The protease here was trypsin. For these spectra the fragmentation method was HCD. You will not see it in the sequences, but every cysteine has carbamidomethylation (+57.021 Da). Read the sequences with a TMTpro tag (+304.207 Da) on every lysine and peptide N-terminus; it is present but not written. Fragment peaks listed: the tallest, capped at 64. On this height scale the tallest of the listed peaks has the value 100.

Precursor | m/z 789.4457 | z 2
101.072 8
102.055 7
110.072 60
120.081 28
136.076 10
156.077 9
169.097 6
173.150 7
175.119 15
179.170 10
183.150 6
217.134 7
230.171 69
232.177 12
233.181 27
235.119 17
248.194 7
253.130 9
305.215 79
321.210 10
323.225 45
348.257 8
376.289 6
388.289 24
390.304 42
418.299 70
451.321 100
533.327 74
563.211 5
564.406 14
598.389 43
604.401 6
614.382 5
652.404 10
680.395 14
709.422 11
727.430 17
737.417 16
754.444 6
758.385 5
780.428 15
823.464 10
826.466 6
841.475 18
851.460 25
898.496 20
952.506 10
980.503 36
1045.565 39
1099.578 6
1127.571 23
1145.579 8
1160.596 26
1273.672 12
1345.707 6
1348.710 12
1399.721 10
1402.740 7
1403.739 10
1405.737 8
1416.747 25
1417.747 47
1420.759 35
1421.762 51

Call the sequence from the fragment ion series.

The uncharged mass of the precursor at m/z 789.4457 (2+) is 1576.877 Da.

y-ion series, C-terminus onward, starting at 19.018 (water plus a proton):
y1 451.321: +432.303 = K(+304.21)
y2 598.389: +147.068 = F
y3 727.430: +129.041 = E
y4 841.475: +114.045 = N
y5 898.496: +57.021 = G
y6 1045.565: +147.069 = F
y7 1160.596: +115.031 = D
How far from the last y ion to MH+? 417.29 = L/I with the terminal +304.21

b series, N-terminal residue first, counted from a proton (1.007):
b1 418.299: +417.292 = L/I with the terminal +304.21
b2 533.327: +115.028 = D
b3 680.395: +147.068 = F
b4 737.417: +57.022 = G
b5 851.460: +114.043 = N
b6 980.503: +129.043 = E
b7 1127.571: +147.068 = F
Beyond the last b ion, up to the whole peptide (MH+, less water): 432.30 = K(+304.21)

The peptide assignment is IDFGNEFK, for which the calculated mass is 1576.875 Da. The mass differences alone cannot distinguish L from I.

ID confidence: 99%
Identified fragments:
y1 +K: 451.321
y2 +F: 598.389
y3 +E: 727.430
y4 +N: 841.475
y5 +G: 898.496
y6 +F: 1045.565
y7 +D: 1160.596
b1 +I: 418.299
b2 +D: 533.327
b3 +F: 680.395
b4 +G: 737.417
b5 +N: 851.460
b6 +E: 980.503
b7 +F: 1127.571
y3-18: 709.422
y4-18: 823.464
a1: 390.304
a3: 652.404
a6: 952.506
a7: 1099.578
imm E: 102.055
imm F: 120.081
tag ion: 305.215